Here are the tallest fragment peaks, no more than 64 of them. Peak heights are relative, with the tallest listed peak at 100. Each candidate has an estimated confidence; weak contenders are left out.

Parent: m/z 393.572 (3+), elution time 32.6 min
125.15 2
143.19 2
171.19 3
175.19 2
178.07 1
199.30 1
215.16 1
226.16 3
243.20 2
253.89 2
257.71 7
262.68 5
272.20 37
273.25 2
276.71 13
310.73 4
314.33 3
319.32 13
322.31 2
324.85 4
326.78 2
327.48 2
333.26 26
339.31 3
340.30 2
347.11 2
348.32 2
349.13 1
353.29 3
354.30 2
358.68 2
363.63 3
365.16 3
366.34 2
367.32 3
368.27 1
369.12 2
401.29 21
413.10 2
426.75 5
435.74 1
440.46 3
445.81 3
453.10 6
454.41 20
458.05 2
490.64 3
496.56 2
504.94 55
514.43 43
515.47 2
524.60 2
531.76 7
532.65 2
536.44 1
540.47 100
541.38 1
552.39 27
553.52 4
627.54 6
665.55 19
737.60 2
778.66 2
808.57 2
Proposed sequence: VARPQILEPR
ID confidence: very strong
Modified residues: none | Matched intensity: 77% | Bonds covered: 8 of 9 | Taxon: Rattus norvegicus
Annotated peaks: 175.19 [y1], 272.20 [y2], 401.29 [y3], 514.43 [y4], 257.71 [y4^2+], 627.54 [y5], 314.33 [y5^2+], 426.75 [y7^2+], 504.94 [y8^2+], 540.47 [y9^2+], 171.19 [b2], 552.39 [b5], 276.71 [b5^2+], 665.55 [b6], 333.26 [b6^2+], 454.41 [b8^2+], 143.19 [a2], 515.47 [y4 isotope], 553.52 [b5 isotope]

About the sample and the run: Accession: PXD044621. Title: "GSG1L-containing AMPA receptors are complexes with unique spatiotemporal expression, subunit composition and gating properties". Species of origin: Rattus norvegicus. The study characterises AMPA receptor complexes containing the auxiliary subunit GSG1L in rat brain. GSG1L-containing complexes were affinity purified from solubilized brain membranes of wild-type rats with three anti-GSG1L antibodies, with GSG1L knockout brain as negative control, and co-purified proteins were quantified by LC-MS/MS. Sample details: material: brain membranes; extract: affinity purified protein complexes, in-gel tryptic digest. Cleavage enzyme: trypsin. Note that the instrument was LTQ Orbitrap Elite. Fragments were measured at unit resolution, so match them within 0.5 m/z.